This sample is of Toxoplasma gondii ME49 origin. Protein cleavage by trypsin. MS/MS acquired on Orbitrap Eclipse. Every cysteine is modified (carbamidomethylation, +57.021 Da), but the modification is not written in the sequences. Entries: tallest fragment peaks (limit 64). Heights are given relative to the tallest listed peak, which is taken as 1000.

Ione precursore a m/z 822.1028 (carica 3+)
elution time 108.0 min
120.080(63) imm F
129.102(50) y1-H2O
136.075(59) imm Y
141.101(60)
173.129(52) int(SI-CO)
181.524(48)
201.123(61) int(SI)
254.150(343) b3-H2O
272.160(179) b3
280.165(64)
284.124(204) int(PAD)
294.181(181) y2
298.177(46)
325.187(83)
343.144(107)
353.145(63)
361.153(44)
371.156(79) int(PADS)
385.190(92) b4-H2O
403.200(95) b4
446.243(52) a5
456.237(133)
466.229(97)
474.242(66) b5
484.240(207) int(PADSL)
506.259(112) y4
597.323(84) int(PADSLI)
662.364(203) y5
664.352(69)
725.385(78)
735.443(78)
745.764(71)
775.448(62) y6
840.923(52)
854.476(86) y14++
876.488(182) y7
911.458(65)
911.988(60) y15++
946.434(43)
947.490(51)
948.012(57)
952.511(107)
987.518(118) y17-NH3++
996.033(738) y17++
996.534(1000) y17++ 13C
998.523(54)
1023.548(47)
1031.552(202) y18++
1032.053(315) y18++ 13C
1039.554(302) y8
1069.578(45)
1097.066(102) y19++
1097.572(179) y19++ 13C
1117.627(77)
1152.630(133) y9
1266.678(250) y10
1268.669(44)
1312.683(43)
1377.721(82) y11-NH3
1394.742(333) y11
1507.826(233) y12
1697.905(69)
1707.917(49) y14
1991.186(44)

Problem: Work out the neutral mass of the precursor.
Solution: Computed: 2463.287 Da. Method: (m/z − 1.00728) × 3.

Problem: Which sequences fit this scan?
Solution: ASIMAPADSLIQNIYTIRPDFK
Probability: 0.99